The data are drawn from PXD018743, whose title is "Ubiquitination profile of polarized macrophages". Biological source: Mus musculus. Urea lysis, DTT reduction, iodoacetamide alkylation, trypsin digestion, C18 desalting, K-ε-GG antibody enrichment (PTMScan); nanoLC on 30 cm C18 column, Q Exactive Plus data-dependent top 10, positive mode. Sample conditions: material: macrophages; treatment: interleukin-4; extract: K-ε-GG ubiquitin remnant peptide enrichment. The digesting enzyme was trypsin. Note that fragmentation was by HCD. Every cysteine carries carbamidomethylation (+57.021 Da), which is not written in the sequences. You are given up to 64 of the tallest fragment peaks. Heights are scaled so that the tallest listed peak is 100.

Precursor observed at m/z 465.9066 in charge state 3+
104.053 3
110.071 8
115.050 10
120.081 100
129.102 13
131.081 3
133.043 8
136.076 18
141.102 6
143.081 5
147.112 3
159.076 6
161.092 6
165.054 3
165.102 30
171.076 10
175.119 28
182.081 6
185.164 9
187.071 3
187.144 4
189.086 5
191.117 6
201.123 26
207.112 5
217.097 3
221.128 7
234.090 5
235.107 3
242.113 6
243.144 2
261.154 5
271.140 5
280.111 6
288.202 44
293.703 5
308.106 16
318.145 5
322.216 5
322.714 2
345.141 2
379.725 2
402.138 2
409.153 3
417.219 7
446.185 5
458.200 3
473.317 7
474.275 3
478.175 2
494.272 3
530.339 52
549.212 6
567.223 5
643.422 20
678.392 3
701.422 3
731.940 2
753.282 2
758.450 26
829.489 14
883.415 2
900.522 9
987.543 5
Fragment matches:
mz,ion
175.119,y1
288.202,y2
530.339,y3
643.422,y4
322.216,y4++
758.450,y5
379.725,y5++
829.489,y6
900.522,y7
308.106,b2
409.153,b3
567.223,b5
753.282,b7
478.175,b4-H2O
549.212,b5-H2O
280.111,a2
131.081,internal SA-CO
143.081,internal AA
159.076,internal SA
161.092,internal TS-CO
171.076,internal TS-H2O
187.071,internal AD
189.086,internal TS
345.141,internal SAAD
120.081,Imm-F
133.043,Imm-C(cam)
Possible sequences:
* FCTSAADLK(gg)IR [secure]
Mods: a diglycine remnant of ubiquitin on K9
Mass error: +0.2 ppm
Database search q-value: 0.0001
Source protein: Nucleoporin Nup37 (Nup37, Q9CWU9)
Taxon: Mus musculus
Measured neutral mass: 1394.698 Da
Order not fixed by the main ion series: F1-C2